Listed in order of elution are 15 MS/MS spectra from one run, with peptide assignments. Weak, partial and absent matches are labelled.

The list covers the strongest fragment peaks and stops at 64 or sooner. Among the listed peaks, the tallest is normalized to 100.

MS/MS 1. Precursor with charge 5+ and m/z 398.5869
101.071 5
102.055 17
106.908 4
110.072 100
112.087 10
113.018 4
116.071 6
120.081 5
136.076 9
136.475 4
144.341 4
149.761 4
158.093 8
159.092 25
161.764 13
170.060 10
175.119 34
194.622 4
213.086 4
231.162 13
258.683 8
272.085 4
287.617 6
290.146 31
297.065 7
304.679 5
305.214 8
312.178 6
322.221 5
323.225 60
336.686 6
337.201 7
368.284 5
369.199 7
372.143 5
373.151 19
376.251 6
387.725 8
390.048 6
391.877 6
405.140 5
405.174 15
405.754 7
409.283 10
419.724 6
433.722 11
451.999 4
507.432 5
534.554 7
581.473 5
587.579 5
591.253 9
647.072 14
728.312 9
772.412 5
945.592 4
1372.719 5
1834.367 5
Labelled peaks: 175.119 y1 +R, 290.146 y2 +D, 405.174 y3 +D, 591.253 y4 +W, 728.312 y5 +H, 231.162 b1++ +(+304.21)-R, 304.679 b2++ +M(+15.99), 369.199 b3++ +E, 433.722 b4++ +E, 158.093 y1-NH3, 287.617 y4-NH3++, 101.071 imm(Q), 102.055 imm(E), 110.072 imm(H), 112.087 imm(R-NH3), 159.092 imm(W), 305.214 whole tag
Best candidate: (+304.21)-RM(+15.99)EEEQHHWDDR picked at isotope +1 (99%)
Theoretical neutral mass: 1986.8927 Da
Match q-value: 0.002
Protein match: Zinc finger RNA-binding protein (ZFR, Q96KR1)
Protein positions: 670-681
Neutral mass: 1987.898 Da (M+1 peak)

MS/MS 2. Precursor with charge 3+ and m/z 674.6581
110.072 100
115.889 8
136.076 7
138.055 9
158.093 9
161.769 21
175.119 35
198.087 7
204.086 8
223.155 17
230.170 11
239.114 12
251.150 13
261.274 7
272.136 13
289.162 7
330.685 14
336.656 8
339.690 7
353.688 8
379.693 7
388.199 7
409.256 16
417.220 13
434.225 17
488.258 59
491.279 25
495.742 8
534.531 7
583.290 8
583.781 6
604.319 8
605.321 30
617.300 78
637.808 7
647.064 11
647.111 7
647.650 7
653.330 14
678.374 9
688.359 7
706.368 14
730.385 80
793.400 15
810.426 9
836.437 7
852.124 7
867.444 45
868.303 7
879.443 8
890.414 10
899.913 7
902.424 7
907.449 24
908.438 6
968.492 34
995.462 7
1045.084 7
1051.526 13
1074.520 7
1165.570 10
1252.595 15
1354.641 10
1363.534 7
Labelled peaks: 175.119 y1 +R, 289.162 y2 +N, 417.220 y3 +Q, 488.258 y4 +A, 617.300 y5 +E, 730.385 y6 +L, 867.444 y7 +H, 434.225 y7++, 968.492 y8 +T, 491.279 b2 +(+304.21)-GE, 605.321 b3 +N, 706.368 b4 +T, 793.400 b5 +S, 907.449 b6 +N, 158.093 y1-NH3, 272.136 y2-NH3, 1051.526 y9-CH4SO, 1165.570 y10-CH4SO, 688.359 b4-H2O, 890.414 b6-NH3, 678.374 a4, 653.330 parent-CH4SO+++, 223.155 int HL-CO, 239.114 int TH, 251.150 int HL, 110.072 imm(H)
Best candidate: (+304.21)-GENTSNM(+15.99)THLEAQNR (99%)
Theoretical neutral mass: 2020.9557 Da
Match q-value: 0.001
Protein match: PDZ and LIM domain protein 1 (PDLIM1, O00151)
Protein positions: 55-69
Neutral mass: 2020.952 Da

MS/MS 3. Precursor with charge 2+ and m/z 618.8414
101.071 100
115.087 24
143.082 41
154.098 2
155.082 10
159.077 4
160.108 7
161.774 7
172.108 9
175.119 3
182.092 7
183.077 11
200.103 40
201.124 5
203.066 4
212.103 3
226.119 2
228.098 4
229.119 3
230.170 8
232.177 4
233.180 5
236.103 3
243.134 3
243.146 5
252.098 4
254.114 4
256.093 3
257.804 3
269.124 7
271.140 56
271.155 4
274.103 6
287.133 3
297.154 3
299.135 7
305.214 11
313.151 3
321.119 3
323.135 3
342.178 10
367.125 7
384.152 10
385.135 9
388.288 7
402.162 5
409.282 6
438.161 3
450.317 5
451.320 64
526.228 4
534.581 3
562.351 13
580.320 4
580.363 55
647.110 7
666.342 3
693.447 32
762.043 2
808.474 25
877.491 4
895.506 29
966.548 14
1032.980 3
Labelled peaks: 451.320 y1 +K(+304.21), 580.363 y2 +E, 693.447 y3 +L, 808.474 y4 +D, 895.506 y5 +S, 966.548 y6 +A, 143.082 b2 +AA, 271.140 b3 +Q, 342.178 b4 +A, 562.351 y2-H2O, 877.491 y5-H2O, 254.114 b3-NH3, 526.228 b6-H2O, 115.087 a2, 243.146 a3, 159.077 int AS, 172.108 int AQ-CO, 200.103 int AQ, 201.124 int DL-CO, 203.066 int SD, 229.119 int DL, 243.134 int LE, 256.093 int ASD-H2O, 269.124 int QAS-H2O, 274.103 int ASD, 287.133 int QAS, 402.162 int QASD, 101.071 imm(Q), 305.214 whole tag
Best candidate: AAQASDLEK(+304.21) (99%)
Theoretical neutral mass: 1235.6682 Da
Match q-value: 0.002
Protein match: Transaldolase (TALDO1, P37837)
Protein positions: 278-286
Neutral mass: 1235.668 Da

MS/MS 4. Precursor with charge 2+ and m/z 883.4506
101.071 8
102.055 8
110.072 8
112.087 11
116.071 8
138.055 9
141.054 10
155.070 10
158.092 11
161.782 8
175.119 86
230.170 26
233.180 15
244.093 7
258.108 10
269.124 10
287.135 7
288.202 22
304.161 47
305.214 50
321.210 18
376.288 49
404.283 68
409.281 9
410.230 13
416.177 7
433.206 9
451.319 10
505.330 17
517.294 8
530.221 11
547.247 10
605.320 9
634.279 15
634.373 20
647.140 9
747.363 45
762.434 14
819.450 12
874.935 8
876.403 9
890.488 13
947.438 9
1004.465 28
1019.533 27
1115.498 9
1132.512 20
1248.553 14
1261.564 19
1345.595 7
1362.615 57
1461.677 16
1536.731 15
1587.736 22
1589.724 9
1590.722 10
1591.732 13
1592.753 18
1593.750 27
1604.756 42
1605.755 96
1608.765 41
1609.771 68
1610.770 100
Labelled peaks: 175.119 y1 +R, 304.161 y2 +E, 433.206 y3 +E, 547.247 y4 +N, 634.279 y5 +S, 747.363 y6 +L, 876.403 y7 +E, 947.438 y8 +A, 1004.465 y9 +G, 1261.564 y11 +EQ, 1362.615 y12 +T, 404.283 b1 +(+304.21)-V, 505.330 b2 +T, 634.373 b3 +E, 762.434 b4 +Q, 819.450 b5 +G, 890.488 b6 +A, 1019.533 b7 +E, 158.092 y1-NH3, 287.135 y2-NH3, 416.177 y3-NH3, 530.221 y4-NH3, 1115.498 y10-NH3, 1345.595 y12-NH3, 376.288 a1, 874.935 parent-NH3++, 244.093 int NE, 258.108 int EQ, 101.071 imm(Q), 102.055 imm(E), 112.087 imm(R-NH3), 305.214 whole tag
Best candidate: (+304.21)-VTEQGAELSNEER (99%)
Theoretical neutral mass: 1764.8815 Da
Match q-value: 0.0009
Neutral mass: 1764.887 Da

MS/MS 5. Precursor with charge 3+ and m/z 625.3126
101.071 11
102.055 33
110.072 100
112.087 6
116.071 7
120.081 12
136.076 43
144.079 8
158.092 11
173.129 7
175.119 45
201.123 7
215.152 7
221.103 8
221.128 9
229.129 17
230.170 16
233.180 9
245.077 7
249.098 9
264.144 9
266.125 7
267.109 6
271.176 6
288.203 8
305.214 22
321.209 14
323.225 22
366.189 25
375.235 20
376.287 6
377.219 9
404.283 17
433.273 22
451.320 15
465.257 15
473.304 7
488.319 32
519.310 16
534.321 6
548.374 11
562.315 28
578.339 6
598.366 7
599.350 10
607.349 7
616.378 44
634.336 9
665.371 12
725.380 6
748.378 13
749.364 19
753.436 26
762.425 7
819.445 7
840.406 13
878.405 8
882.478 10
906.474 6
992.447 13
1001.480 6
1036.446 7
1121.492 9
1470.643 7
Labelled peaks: 175.119 y1 +R, 288.203 y2 +L, 375.235 y3 +S, 488.319 y4 +L, 616.378 y5 +Q, 753.436 y6 +H, 377.219 y6++, 882.478 y7 +E, 1470.643 y12, 404.283 b1 +(+304.21)-V, 519.310 b2 +D, 634.336 b3 +N(+0.98), 749.364 b4 +D, 878.405 b5 +E, 992.447 b6 +N, 1121.492 b7 +E, 158.092 y1-NH3, 271.176 y2-NH3, 598.366 y5-H2O, 599.350 y5-NH3, 376.287 a1, 173.129 int LS-CO, 201.123 int LS, 245.077 int DE, 249.098 int EH-H2O, 266.125 int HQ, 267.109 int EH, 101.071 imm(Q), 102.055 imm(E), 110.072 imm(H), 112.087 imm(R-NH3), 305.214 whole tag
Best candidate: (+304.21)-VDN(+0.98)DENEHQLSLR (98%)
Theoretical neutral mass: 1872.9138 Da
Protein match: Nucleophosmin (NPM1, P06748)
Protein positions: 33-45
Neutral mass: 1872.916 Da

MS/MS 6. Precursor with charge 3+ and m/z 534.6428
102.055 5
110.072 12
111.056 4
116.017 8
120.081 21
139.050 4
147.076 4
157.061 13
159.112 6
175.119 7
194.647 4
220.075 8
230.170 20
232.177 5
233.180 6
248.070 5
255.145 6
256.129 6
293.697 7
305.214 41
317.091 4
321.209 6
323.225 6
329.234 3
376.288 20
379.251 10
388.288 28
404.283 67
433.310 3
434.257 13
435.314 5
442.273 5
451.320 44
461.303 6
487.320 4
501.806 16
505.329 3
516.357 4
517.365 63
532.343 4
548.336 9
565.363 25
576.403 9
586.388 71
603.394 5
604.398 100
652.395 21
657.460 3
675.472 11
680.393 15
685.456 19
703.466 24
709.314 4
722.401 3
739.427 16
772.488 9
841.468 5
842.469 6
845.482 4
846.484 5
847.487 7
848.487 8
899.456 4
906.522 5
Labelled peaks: 451.320 y1 +K(+304.21), 565.363 y2 +N, 652.395 y3 +S, 739.427 y4 +S, 899.456 y5 +C(+57.02), 404.283 b1 +(+304.21)-V, 517.365 b2 +L, 604.398 b3 +S, 703.466 b4 +V, 433.310 y1-H2O, 548.336 y2-NH3, 722.401 y4-NH3, 586.388 b3-H2O, 685.456 b4-H2O, 845.482 b5-H2O, 376.288 a1, 576.403 a3, 675.472 a4, 220.075 int C(+57.02)S-CO, 248.070 int C(+57.02)S, 305.214 whole tag
Best candidate: (+304.21)-VLSVC(+57.02)SSNK(+304.21) (99%)
Theoretical neutral mass: 1600.9104 Da
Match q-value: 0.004
Protein match: Catenin beta-1 (CTNNB1, P35222)
Protein positions: 346-354
Neutral mass: 1600.907 Da

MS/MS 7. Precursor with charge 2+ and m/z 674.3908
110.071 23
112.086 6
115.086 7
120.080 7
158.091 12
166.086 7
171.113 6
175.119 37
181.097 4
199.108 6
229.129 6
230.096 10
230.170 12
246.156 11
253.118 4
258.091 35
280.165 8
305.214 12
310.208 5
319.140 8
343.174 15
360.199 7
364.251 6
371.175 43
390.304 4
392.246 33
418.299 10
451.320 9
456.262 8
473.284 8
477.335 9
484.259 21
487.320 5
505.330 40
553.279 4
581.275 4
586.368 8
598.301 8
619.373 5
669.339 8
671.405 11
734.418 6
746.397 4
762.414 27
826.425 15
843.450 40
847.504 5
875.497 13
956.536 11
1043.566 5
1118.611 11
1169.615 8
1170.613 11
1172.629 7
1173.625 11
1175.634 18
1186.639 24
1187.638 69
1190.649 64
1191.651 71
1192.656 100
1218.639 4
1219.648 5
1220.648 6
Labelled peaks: 175.119 y1 +R, 246.156 y2 +A, 360.199 y3 +N, 473.284 y4 +L, 586.368 y5 +I, 746.397 y6 +C(+57.02), 843.450 y7 +P, 956.536 y8 +L, 392.246 b1 +(+304.21)-S, 505.330 b2 +L, 762.414 b4 +PC(+57.02), 875.497 b5 +I, 158.091 y1-NH3, 229.129 y2-NH3, 343.174 y3-NH3, 456.262 y4-NH3, 826.425 y7-NH3, 487.320 b2-H2O, 364.251 a1, 477.335 a2, 734.418 a4, 847.504 a5, 371.175 int LPC(+57.02), 484.259 int LPC(+57.02)I, 598.301 int PC(+57.02)ILN, 669.339 int PC(+57.02)ILNA, 112.086 imm(R-NH3), 305.214 whole tag
Best candidate: (+304.21)-SLPC(+57.02)ILNAR (99%)
Theoretical neutral mass: 1346.7665 Da
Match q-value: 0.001
Protein match: L-lactate dehydrogenase B chain (LDHB, P07195)
Protein positions: 291-299
Neutral mass: 1346.767 Da

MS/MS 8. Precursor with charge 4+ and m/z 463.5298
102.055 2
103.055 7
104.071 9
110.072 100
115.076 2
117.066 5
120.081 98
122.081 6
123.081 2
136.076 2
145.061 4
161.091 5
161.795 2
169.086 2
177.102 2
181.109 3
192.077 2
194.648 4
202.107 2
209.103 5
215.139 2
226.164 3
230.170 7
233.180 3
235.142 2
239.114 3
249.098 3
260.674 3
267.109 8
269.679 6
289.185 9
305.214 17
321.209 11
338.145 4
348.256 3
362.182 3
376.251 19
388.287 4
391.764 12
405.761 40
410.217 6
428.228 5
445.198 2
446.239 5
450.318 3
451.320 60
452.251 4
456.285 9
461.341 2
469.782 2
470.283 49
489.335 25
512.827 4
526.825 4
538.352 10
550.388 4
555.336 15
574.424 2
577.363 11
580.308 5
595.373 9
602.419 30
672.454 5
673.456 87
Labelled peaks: 451.320 y1 +K(+304.21), 226.164 y1++, 538.352 y2 +S, 269.679 y2++, 595.373 y3 +G, 376.251 b1 +(+304.21)-A, 489.335 b2 +L, 602.419 b3 +L, 673.456 b4 +A, 405.761 b5++ +H, 470.283 b6++ +E, 526.825 b7++ +I, 555.336 b8++ +G, 260.674 y2-H2O++, 577.363 y3-H2O, 289.185 y3-H2O++, 348.256 a1, 461.341 a2, 574.424 a3, 117.066 int GS-CO, 145.061 int GS, 181.109 int AH-CO, 209.103 int AH, 239.114 int HE-CO, 249.098 int HE-H2O, 267.109 int HE, 338.145 int AHE, 102.055 imm(E), 110.072 imm(H), 120.081 imm(F), 305.214 whole tag
Best candidate: (+304.21)-ALLAHEIGFGSK(+304.21) (99%)
Theoretical neutral mass: 1850.0911 Da
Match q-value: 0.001
Protein match: Parkinson disease protein 7 (PARK7, Q99497)
Protein positions: 111-122
Neutral mass: 1850.090 Da

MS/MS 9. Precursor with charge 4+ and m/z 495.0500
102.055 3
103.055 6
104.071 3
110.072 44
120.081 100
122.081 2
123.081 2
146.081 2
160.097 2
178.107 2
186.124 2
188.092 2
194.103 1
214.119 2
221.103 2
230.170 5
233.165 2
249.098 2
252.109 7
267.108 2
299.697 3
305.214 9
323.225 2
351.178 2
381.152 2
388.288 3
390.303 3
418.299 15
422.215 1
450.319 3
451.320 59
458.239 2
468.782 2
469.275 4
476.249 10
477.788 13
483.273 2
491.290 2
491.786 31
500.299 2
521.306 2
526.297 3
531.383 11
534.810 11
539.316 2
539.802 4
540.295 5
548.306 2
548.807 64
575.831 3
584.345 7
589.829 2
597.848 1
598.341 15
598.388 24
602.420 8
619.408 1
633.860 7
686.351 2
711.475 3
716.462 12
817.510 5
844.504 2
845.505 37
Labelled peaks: 451.320 y1 +K(+304.21), 598.388 y2 +F, 299.697 y2++, 711.475 y3 +L, 418.299 b1 +(+304.21)-I, 531.383 b2 +L, 602.420 b3 +A, 716.462 b4 +N, 845.505 b5 +E, 491.786 b6++ +H, 548.807 b7++ +N, 598.341 b8++ +V, 633.860 b9++ +A, 483.273 b6-NH3++, 539.802 b7-H2O++, 540.295 b7-NH3++, 589.829 b8-NH3++, 390.303 a1, 817.510 a5, 186.124 int NV-CO, 214.119 int NV, 249.098 int EH-H2O, 252.109 int HN, 267.108 int EH, 351.178 int HNV, 381.152 int NEH, 422.215 int HNVA, 102.055 imm(E), 110.072 imm(H), 120.081 imm(F), 305.214 whole tag
Best candidate: (+304.21)-ILANEHNVALFK(+304.21) (99%)
Theoretical neutral mass: 1976.1704 Da
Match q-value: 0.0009
Protein match: Importin-5 (IPO5, O00410)
Protein positions: 201-212
Neutral mass: 1976.171 Da

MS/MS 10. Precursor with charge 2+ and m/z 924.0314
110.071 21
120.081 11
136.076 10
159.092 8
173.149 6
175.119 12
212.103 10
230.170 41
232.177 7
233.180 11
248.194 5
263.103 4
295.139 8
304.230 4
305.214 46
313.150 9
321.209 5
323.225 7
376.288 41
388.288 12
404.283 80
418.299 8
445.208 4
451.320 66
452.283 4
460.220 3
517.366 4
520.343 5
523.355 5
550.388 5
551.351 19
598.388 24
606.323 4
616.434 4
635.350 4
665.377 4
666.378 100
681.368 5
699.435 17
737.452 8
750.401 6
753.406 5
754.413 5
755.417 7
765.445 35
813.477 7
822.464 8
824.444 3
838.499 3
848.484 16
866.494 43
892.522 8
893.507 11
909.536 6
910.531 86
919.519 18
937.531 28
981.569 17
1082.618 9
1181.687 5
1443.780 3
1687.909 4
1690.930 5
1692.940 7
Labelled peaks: 451.320 y1 +K(+304.21), 598.388 y2 +F, 699.435 y3 +T, 813.477 y4 +N, 910.531 y5 +P, 981.569 y6 +A, 1082.618 y7 +T, 1181.687 y8 +V, 1443.780 y10 +FD, 404.283 b1 +(+304.21)-V, 551.351 b2 +F, 666.378 b3 +D, 765.445 b4 +V, 866.494 b5 +T, 937.531 b6 +A, 892.522 y5-H2O, 893.507 y5-NH3, 848.484 b5-H2O, 919.519 b6-H2O, 376.288 a1, 523.355 a2, 737.452 a4, 838.499 a5, 909.536 a6, 212.103 int PN, 263.103 int FD, 295.139 int PNT-H2O, 313.150 int PNT, 460.220 int PNTF, 120.081 imm(F), 305.214 whole tag
Best candidate: (+304.21)-VFDVTAPNTFK(+304.21) (99%)
Theoretical neutral mass: 1846.0486 Da
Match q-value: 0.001
Protein match: Ras-related protein Rab-7a (RAB7A, P51149)
Protein positions: 87-97
Neutral mass: 1846.048 Da

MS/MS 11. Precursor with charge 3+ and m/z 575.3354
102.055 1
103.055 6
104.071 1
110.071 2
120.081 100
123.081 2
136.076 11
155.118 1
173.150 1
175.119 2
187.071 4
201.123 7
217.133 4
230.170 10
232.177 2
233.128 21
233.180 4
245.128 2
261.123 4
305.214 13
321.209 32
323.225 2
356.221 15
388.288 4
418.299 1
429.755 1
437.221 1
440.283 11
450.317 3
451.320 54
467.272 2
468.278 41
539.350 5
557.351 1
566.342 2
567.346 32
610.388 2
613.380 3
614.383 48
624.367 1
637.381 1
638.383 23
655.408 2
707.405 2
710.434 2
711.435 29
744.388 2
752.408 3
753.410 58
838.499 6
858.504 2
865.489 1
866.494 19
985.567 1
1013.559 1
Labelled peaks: 451.320 y1 +K(+304.21), 614.383 y2 +Y, 711.435 y3 +P, 356.221 y3++, 858.504 y4 +F, 429.755 y4++, 468.278 b1 +(+304.21)-Y, 567.346 b2 +V, 638.383 b3 +A, 753.410 b4 +N(+0.98), 866.494 b5 +L, 1013.559 b6 +F, 440.283 a1, 539.350 a2, 610.388 a3, 838.499 a5, 985.567 a6, 187.071 int AN(+0.98), 217.133 int FP-CO, 233.128 int PY-CO, 245.128 int FP, 261.123 int PY, 120.081 imm(F), 136.076 imm(Y), 305.214 whole tag
Best candidate: (+304.21)-YVAN(+0.98)LFPYK(+304.21) (65%) or (+304.21)-YVAN(+0.98)IFPYK(+304.21) (30%)
Neutral mass: 1722.984 Da

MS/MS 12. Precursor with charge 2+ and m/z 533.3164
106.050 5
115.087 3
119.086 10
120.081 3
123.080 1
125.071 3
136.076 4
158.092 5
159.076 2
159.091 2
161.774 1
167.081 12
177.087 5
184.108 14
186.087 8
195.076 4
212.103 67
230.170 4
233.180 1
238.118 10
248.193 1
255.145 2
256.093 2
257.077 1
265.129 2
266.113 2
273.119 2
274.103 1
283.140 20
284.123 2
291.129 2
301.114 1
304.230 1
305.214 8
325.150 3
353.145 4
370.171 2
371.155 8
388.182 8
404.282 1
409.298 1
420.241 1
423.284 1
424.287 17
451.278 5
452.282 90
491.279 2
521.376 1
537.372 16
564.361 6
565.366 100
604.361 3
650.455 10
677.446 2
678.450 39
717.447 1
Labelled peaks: 106.050 y1 +S, 177.087 y2 +A, 291.129 y3 +N, 388.182 y4 +P, 452.282 b1 +(+304.21)-F, 565.366 b2 +L, 678.450 b3 +I, 159.076 y2-H2O, 273.119 y3-H2O, 274.103 y3-NH3, 370.171 y4-H2O, 371.155 y4-NH3, 424.287 a1, 537.372 a2, 650.455 a3, 158.092 int NA-CO, 184.108 int PN-CO, 186.087 int NA, 212.103 int PN, 283.140 int PNA, 120.081 imm(F), 305.214 whole tag
Best candidate: (+304.21)-FLIPNAS (99%)
Theoretical neutral mass: 1064.6191 Da
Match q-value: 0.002
Protein match: 14-3-3 protein zeta/delta (YWHAZ, P63104)
Protein positions: 104-110
Neutral mass: 1064.618 Da

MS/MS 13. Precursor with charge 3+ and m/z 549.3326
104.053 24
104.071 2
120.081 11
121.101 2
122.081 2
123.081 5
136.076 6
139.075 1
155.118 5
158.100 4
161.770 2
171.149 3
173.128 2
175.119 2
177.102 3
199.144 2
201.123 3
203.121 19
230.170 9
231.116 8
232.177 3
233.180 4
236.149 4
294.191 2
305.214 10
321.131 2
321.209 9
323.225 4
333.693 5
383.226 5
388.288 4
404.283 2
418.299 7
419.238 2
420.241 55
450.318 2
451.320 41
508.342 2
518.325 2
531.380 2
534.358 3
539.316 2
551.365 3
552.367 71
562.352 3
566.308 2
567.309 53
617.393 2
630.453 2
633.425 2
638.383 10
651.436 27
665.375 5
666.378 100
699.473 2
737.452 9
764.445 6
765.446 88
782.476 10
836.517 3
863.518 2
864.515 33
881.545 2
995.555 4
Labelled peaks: 451.320 y1 +K(+304.21), 552.367 y2 +T, 651.436 y3 +V, 782.476 y4 +M, 881.545 y5 +V, 420.241 b1 +(+304.21)-N(+0.98), 567.309 b2 +F, 666.378 b3 +V, 765.446 b4 +V, 864.515 b5 +V, 995.555 b6 +M, 534.358 y2-H2O, 633.425 y3-H2O, 383.226 y4-NH3++, 539.316 a2, 638.383 a3, 737.452 a4, 836.517 a5, 171.149 int VV-CO, 173.128 int VT-CO, 199.144 int VV, 201.123 int VT, 203.121 int VM-CO, 231.116 int VM, 104.053 imm(M), 120.081 imm(F), 305.214 whole tag
Best candidate: (+304.21)-N(+0.98)FVVVMVTK(+304.21) (99%)
Theoretical neutral mass: 1644.9770 Da
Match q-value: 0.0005
Neutral mass: 1644.976 Da

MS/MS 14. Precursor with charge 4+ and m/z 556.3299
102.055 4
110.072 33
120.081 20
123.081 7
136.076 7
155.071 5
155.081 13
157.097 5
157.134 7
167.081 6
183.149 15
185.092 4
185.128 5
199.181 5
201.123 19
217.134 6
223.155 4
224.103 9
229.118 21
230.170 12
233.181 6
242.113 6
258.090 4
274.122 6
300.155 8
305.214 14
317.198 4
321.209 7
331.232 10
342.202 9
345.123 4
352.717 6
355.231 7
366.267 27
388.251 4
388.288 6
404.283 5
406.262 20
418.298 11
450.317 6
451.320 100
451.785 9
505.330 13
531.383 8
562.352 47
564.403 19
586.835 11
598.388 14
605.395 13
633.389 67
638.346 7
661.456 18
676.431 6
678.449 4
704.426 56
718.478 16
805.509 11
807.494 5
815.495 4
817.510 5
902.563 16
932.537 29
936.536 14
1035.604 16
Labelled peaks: 451.320 y1 +K(+304.21), 564.403 y2 +I, 661.456 y3 +P, 331.232 y3++, 718.478 y4 +G, 805.509 y5 +S, 902.563 y6 +P, 451.785 y6++, 406.262 b1 +(+304.21)-T, 505.330 b2 +V, 562.352 b3 +G, 633.389 b4 +A, 704.426 b5 +A, 817.510 b6 +L, 932.537 b7 +D, 605.395 a4, 676.431 a5, 155.081 int GP, 157.097 int VG, 157.134 int AL-CO, 167.081 int PS-H2O, 185.092 int PS, 185.128 int AL, 201.123 int LD-CO, 224.103 int PSG-H2O, 229.118 int LD, 242.113 int PSG, 258.090 int C(+57.02)P, 274.122 int LC(+57.02), 300.155 int ALD, 342.202 int LDI, 345.123 int C(+57.02)PS, 305.214 whole tag
Best candidate: (+304.21)-TVGAALDILC(+57.02)PSGPIK(+304.21) picked at isotope +2 (99%)
Theoretical neutral mass: 2219.2845 Da
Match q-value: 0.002
Protein match: Beta-galactosidase (GLB1, P16278)
Protein positions: 384-399
Neutral mass: 2221.290 Da (M+2 peak)

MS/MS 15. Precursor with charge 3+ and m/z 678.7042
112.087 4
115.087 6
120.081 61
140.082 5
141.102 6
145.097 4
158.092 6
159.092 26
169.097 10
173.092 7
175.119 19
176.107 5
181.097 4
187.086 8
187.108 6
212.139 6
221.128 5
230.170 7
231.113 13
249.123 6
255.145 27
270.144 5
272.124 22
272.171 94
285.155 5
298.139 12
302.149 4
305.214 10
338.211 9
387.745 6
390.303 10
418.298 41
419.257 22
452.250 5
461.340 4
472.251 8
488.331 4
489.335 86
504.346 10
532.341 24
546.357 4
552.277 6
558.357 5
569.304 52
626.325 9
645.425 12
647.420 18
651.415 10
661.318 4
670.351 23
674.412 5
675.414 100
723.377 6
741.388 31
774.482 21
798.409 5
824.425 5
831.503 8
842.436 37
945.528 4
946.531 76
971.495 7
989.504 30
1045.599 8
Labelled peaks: 175.119 y1 +R, 272.171 y2 +P, 472.251 y4 +AE, 569.304 y5 +P, 285.155 y5++, 670.351 y6 +T, 741.388 y7 +A, 842.436 y8 +T, 989.504 y9 +F, 418.298 b1 +(+304.21)-L, 489.335 b2 +A, 675.414 b3 +W, 774.482 b4 +V, 831.503 b5 +G, 946.531 b6 +D, 1045.599 b7 +V, 158.092 y1-NH3, 255.145 y2-NH3, 552.277 y5-NH3, 723.377 y7-H2O, 824.425 y8-H2O, 971.495 y9-H2O, 390.303 a1, 461.340 a2, 647.420 a3, 141.102 int PA-CO, 145.097 int TA-CO, 169.097 int PA, 173.092 int TA, 221.128 int FT-CO, 231.113 int FT-H2O, 249.123 int FT, 270.144 int ATP, 272.124 int VGD, 298.139 int PAE, 112.087 imm(R-NH3), 120.081 imm(F), 159.092 imm(W), 305.214 whole tag
Best candidate: (+304.21)-LAWVGDVFTATPAEPR (99%)
Theoretical neutral mass: 2033.0907 Da
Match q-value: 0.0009
Protein match: Protein PRRC2A (PRRC2A, P48634)
Protein positions: 789-804
Neutral mass: 2033.091 Da

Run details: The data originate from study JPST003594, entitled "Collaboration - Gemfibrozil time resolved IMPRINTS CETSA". The sample analysed here came from Homo sapiens. Time-resolved IMPRINTS-CETSA (thermal shift proteomics) study of PC3 prostate cancer cells treated with 1 mM gemfibrozil, to find proteins whose thermal stability changes over time after treatment. DMSO control and four treatment times (30 min, 2 h, 6 h, 12 h) in three biological replicates were TMT16-multiplexed per heating temperature and fractionated before LC-MS. Protein cleavage by trypsin. Note that the data were acquired on Q Exactive with HCD fragmentation.